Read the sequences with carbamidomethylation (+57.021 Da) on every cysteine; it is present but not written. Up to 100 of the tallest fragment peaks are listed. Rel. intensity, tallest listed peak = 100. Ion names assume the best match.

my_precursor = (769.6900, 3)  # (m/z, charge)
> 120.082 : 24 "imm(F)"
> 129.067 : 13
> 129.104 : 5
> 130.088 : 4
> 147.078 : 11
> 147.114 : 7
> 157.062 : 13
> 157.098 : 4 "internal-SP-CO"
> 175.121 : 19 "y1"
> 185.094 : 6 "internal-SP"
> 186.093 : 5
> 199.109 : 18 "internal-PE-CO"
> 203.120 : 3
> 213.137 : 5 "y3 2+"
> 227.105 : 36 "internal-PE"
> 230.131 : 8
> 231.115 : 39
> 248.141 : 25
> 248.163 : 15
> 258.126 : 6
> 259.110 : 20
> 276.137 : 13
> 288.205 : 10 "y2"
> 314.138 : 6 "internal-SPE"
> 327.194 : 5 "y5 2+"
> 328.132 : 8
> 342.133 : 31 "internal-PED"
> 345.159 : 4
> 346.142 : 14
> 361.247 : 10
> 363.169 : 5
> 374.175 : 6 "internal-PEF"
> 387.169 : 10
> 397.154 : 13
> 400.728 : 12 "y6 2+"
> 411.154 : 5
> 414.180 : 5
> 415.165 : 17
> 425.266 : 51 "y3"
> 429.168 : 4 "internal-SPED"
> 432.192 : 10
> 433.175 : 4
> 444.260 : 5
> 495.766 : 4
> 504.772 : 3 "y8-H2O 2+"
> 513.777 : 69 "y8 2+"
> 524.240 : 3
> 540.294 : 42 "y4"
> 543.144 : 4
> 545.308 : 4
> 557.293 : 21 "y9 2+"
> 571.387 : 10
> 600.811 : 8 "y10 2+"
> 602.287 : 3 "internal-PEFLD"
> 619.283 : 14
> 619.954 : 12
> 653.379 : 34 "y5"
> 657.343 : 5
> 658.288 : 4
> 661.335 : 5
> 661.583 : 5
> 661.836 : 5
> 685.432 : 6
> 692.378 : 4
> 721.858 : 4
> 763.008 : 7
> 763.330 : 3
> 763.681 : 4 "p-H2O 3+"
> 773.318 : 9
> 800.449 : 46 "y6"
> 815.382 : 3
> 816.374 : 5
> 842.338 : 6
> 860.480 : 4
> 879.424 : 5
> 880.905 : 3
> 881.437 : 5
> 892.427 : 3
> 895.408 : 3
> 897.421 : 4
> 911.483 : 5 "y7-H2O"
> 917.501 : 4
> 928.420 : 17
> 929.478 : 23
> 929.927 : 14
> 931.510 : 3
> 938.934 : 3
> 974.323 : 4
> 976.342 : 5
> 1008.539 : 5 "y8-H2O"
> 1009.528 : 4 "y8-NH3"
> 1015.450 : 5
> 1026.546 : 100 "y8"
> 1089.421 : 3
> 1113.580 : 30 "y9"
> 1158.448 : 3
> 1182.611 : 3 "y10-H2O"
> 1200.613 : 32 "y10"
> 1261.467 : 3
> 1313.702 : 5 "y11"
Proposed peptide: (+43.01)-QFSSPEDCLSSPEFLDHIR
Estimated probability: 99%
Mods: carbamylation on the N-terminus; Formula: C99H147N27O35S; Monoisotopic mass: 2306.0274 Da; Precursor mass error: +9.0 ppm; Precursor neutral mass: 2306.048 Da

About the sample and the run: Sample from Homo sapiens. The proteins were cleaved with trypsin. Frag. method: HCD.